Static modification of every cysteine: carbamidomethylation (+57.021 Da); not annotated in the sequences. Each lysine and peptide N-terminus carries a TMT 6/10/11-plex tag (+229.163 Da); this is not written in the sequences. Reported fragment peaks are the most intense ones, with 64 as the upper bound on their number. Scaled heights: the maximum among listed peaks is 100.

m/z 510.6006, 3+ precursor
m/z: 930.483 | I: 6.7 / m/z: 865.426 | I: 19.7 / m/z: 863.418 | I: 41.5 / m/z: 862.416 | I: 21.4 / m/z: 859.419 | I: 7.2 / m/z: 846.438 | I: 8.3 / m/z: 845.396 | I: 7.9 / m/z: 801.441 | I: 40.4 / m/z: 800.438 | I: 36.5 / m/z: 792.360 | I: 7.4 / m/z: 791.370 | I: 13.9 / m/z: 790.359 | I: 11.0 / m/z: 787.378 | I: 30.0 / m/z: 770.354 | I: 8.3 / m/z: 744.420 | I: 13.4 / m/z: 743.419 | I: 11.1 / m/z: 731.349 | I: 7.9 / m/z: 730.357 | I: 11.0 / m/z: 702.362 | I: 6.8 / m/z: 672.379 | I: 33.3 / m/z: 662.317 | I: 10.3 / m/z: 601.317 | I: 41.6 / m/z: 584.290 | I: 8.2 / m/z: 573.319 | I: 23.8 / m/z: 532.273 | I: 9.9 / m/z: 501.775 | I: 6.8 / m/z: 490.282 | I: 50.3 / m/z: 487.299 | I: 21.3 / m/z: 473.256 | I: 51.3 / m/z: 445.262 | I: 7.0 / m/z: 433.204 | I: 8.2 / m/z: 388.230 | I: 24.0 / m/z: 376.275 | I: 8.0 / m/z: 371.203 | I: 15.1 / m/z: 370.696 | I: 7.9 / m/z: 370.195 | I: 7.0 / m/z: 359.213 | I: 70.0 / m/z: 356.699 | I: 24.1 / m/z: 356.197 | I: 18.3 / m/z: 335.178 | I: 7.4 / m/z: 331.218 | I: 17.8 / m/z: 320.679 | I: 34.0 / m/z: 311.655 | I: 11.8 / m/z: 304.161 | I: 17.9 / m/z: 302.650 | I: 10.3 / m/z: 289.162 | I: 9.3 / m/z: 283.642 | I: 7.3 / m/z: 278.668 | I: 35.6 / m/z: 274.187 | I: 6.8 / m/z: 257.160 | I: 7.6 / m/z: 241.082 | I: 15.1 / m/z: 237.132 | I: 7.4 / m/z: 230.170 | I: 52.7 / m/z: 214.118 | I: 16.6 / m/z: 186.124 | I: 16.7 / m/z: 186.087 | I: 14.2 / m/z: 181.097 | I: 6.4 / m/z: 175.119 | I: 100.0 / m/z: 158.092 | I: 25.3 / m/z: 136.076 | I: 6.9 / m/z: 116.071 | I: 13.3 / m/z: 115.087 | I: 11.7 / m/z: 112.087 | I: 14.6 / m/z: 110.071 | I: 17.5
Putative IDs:
* ENQEGAANVNVR, 99%
Mods: only the fixed ones | Error: +0.2 ppm | Share of listed intensity explained: 54% | Bonds covered: 10 of 11 | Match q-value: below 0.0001 | Protein match: Spartin (SPART, Q8N0X7) | Residues: 637-648 | Observed mass: 1528.780 Da
Fragment matches:
m/z: 930.483 | I: 6.7 "?" / m/z: 865.426 | I: 19.7 "?" / m/z: 863.418 | I: 41.5 "?" / m/z: 862.416 | I: 21.4 "?" / m/z: 859.419 | I: 7.2 "?" / m/z: 846.438 | I: 8.3 "?" / m/z: 845.396 | I: 7.9 "?" / m/z: 801.441 | I: 40.4 "?" / m/z: 800.438 | I: 36.5 "y8+" / m/z: 792.360 | I: 7.4 "?" / m/z: 791.370 | I: 13.9 "?" / m/z: 790.359 | I: 11.0 "?" / m/z: 787.378 | I: 30.0 "b5+" / m/z: 770.354 | I: 8.3 "b5-NH3+" / m/z: 744.420 | I: 13.4 "?" / m/z: 743.419 | I: 11.1 "y7+" / m/z: 731.349 | I: 7.9 "?" / m/z: 730.357 | I: 11.0 "b4+" / m/z: 702.362 | I: 6.8 "a4+" / m/z: 672.379 | I: 33.3 "y6+" / m/z: 662.317 | I: 10.3 "?" / m/z: 601.317 | I: 41.6 "b3+" / m/z: 584.290 | I: 8.2 "b3-NH3+" / m/z: 573.319 | I: 23.8 "a3+" / m/z: 532.273 | I: 9.9 "?" / m/z: 501.775 | I: 6.8 "?" / m/z: 490.282 | I: 50.3 "?" / m/z: 487.299 | I: 21.3 "y4+" / m/z: 473.256 | I: 51.3 "b2+" / m/z: 445.262 | I: 7.0 "a2+" / m/z: 433.204 | I: 8.2 "?" / m/z: 388.230 | I: 24.0 "y3+" / m/z: 376.275 | I: 8.0 "?" / m/z: 371.203 | I: 15.1 "y3-NH3+" / m/z: 370.696 | I: 7.9 "?" / m/z: 370.195 | I: 7.0 "?" / m/z: 359.213 | I: 70.0 "b1+" / m/z: 356.699 | I: 24.1 "?" / m/z: 356.197 | I: 18.3 "?" / m/z: 335.178 | I: 7.4 "?" / m/z: 331.218 | I: 17.8 "a1+" / m/z: 320.679 | I: 34.0 "?" / m/z: 311.655 | I: 11.8 "?" / m/z: 304.161 | I: 17.9 "?" / m/z: 302.650 | I: 10.3 "?" / m/z: 289.162 | I: 9.3 "?" / m/z: 283.642 | I: 7.3 "?" / m/z: 278.668 | I: 35.6 "?" / m/z: 274.187 | I: 6.8 "y2+" / m/z: 257.160 | I: 7.6 "y2-NH3+" / m/z: 241.082 | I: 15.1 "?" / m/z: 237.132 | I: 7.4 "?" / m/z: 230.170 | I: 52.7 "intact tag" / m/z: 214.118 | I: 16.6 "int(NV)" / m/z: 186.124 | I: 16.7 "int(NV-CO)" / m/z: 186.087 | I: 14.2 "int(AN)" / m/z: 181.097 | I: 6.4 "?" / m/z: 175.119 | I: 100.0 "y1+" / m/z: 158.092 | I: 25.3 "y1-NH3+" / m/z: 136.076 | I: 6.9 "?" / m/z: 116.071 | I: 13.3 "?" / m/z: 115.087 | I: 11.7 "?" / m/z: 112.087 | I: 14.6 "imm. R-NH3" / m/z: 110.071 | I: 17.5 "?"

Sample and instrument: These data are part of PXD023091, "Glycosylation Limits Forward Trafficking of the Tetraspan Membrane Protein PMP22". The sample derives from Homo sapiens. Sample conditions: strain: HEK293; material: cell lysate; treatment: anti-myc co-immunoprecipitation (PMP22 bait); extract: anti-myc immunoprecipitate; method: TMT 6-plex, MudPIT LC-MS/MS. Proteolysis: trypsin. Ions fragmented via HCD.